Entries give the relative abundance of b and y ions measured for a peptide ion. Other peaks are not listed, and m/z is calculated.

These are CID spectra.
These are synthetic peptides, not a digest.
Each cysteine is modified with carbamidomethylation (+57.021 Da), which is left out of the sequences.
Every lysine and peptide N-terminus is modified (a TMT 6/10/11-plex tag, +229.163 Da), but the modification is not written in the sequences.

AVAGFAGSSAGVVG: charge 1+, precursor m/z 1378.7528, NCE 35
400.276 15 b(2)
471.313 45 b(3)
528.334 49 b(4)
633.320 3 y(8)
675.403 85 b(5)
704.357 3 y(9)
746.440 97 b(6)
803.461 45 b(7)
851.426 3 y(10)
890.493 52 b(8)
908.447 8 y(11)
977.525 42 b(9)
979.484 7 y(12)
1048.562 44 b(10)
1078.553 2 y(13)
1105.584 80 b(11)
1204.652 100 b(12)
1303.721 37 b(13)

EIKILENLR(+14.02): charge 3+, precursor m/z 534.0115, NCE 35
189.135 17 y(1)
302.219 5 y(2)
359.213 16 b(1)
386.240 1 y(6)^2
415.281 36 b(3)^2
416.262 27 y(3)
472.297 60 b(2)
528.365 30 b(5)^2
545.304 8 y(4)
564.869 17 y(7)^2
592.886 82 b(6)^2
621.411 48 y(8)^2
649.908 100 b(7)^2
658.388 14 y(5)
706.450 67 b(8)^2
771.472 8 y(6)
942.639 1 b(4)
1055.723 1 b(5)

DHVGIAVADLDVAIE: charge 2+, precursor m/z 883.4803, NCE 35
345.197 1 b(1)
431.250 1 y(4)
461.271 3 b(7)^2
482.256 2 b(2)
496.790 1 b(8)^2
546.277 1 y(5)
554.303 10 b(9)^2
581.324 3 b(3)
610.845 7 b(10)^2
638.346 3 b(4)
659.361 7 y(6)
668.359 50 b(11)^2
711.385 1 y(14)^2
717.893 54 b(12)^2
751.430 8 b(5)
753.412 100 b(13)^2
774.388 6 y(7)
809.954 43 b(14)^2
822.467 8 b(6)
845.425 2 y(8)
921.536 8 b(7)
944.494 1 y(9)
992.573 5 b(8)
1015.531 3 y(10)
1107.600 4 b(9)
1128.615 1 y(11)
1220.684 2 b(10)
1335.711 2 b(11)
1434.779 2 b(12)

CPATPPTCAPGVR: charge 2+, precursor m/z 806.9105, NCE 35
390.201 51 b(1)
428.262 6 y(4)
429.219 2 y(8)^2
487.254 2 b(2)
499.299 3 y(5)
558.291 13 b(3)
612.314 1 y(12)^2
659.338 56 b(4)
760.377 3 y(7)
857.430 5 y(8)
954.492 79 b(7)
1055.530 11 y(10)
1114.522 4 b(8)
1126.567 3 y(11)
1185.559 12 b(9)
1223.620 100 y(12)
1438.702 7 b(12)

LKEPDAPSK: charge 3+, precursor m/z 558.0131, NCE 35
280.684 1 y(3)^2
343.254 2 b(1)
350.760 3 b(2)^2
376.276 5 y(1)
415.281 31 b(3)^2
463.308 5 y(2)
521.321 100 b(5)^2
560.361 2 y(3)
631.398 51 y(4)
648.882 1 b(8)^2
665.393 5 y(8)^2
700.512 1 b(2)
829.555 2 b(3)
843.477 10 y(6)
1041.635 2 b(5)
1112.672 1 b(6)

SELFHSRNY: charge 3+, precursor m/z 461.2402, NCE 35
182.081 16 y(1)
296.124 1 y(2)
317.202 1 b(1)
338.662 81 y(5)^2
412.196 15 y(6)^2
422.232 28 b(5)^2
446.245 84 b(2)
465.748 4 b(6)^2
468.738 9 y(7)^2
539.257 100 y(4)
543.798 7 b(7)^2
559.329 79 b(3)
600.820 22 b(8)^2
676.316 49 y(5)
706.397 79 b(4)
823.385 4 y(6)

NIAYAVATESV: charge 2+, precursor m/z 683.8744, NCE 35
334.161 6 y(3)
435.209 12 y(4)
457.297 9 b(2)
506.246 47 y(5)
528.334 19 b(3)
605.314 19 y(6)
676.351 3 y(7)
691.398 16 b(4)
762.435 38 b(5)
839.415 9 y(8)
861.503 100 b(6)
910.452 6 y(9)
932.540 53 b(7)
1033.588 22 b(8)
1162.631 9 b(9)

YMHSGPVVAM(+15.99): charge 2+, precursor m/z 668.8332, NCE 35
237.090 4 y(2)
336.159 5 y(3)
403.197 3 b(5)^2
451.723 4 b(6)^2
501.257 52 b(7)^2
524.274 2 b(2)
532.280 4 y(5)
550.792 96 b(8)^2
586.310 100 b(9)^2
589.301 4 y(6)
661.333 11 b(3)
676.333 1 y(7)
748.365 8 b(4)
805.386 8 b(5)
1001.508 16 b(7)
1100.576 13 b(8)
1171.613 3 b(9)

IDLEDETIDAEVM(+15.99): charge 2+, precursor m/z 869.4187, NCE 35
571.365 17 b(3)
580.228 50 y(5)
794.360 33 y(7)
815.435 33 b(5)
944.477 33 b(6)
1045.525 17 b(7)
1158.609 100 b(8)
1273.636 17 b(9)
1344.673 33 b(10)
1473.716 67 b(11)
1572.784 17 b(12)

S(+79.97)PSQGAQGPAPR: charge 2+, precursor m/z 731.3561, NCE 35
272.172 4 y(2)
397.169 38 b(1)
440.262 5 y(4)
497.283 12 y(5)
581.253 1 b(3)
625.342 5 y(6)
696.379 5 y(7)
709.312 9 b(4)
753.400 17 y(8)
766.333 3 b(5)
837.371 4 b(6)
881.459 8 y(9)
965.429 7 b(7)
968.491 2 y(10)
1022.451 4 b(8)
1065.544 100 y(11)
1190.540 11 b(10)
1287.593 1 b(11)

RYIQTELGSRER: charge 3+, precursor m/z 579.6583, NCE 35
175.119 19 y(1)
230.635 8 y(3)^2
302.662 2 y(5)^2
304.162 4 y(2)
331.713 2 b(3)^2
359.204 49 y(6)^2
386.271 4 b(1)
395.742 8 b(4)^2
423.725 6 y(7)^2
446.266 6 b(5)^2
460.263 2 y(3)
474.249 4 y(8)^2
510.787 34 b(6)^2
538.278 4 y(9)^2
547.295 11 y(4)
549.335 9 b(2)
567.329 62 b(7)^2
594.820 4 y(10)^2
595.840 6 b(8)^2
604.316 11 y(5)
639.356 4 b(9)^2
662.419 2 b(3)
676.352 13 y(11)^2
717.400 38 y(6)
781.928 100 b(11)^2
790.477 42 b(4)
1020.568 19 b(6)

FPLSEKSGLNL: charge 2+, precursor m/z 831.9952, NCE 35
377.239 36 b(1)
474.291 3 b(2)
580.858 8 b(6)^2
587.375 10 b(3)
624.374 8 b(7)^2
643.880 10 y(10)^2
652.884 15 b(8)^2
674.407 3 b(4)
709.426 30 b(9)^2
766.448 86 b(10)^2
803.450 13 b(5)
860.540 15 y(6)
989.583 6 y(7)
1076.615 14 y(8)
1160.708 2 b(6)
1189.699 3 y(9)
1286.752 100 y(10)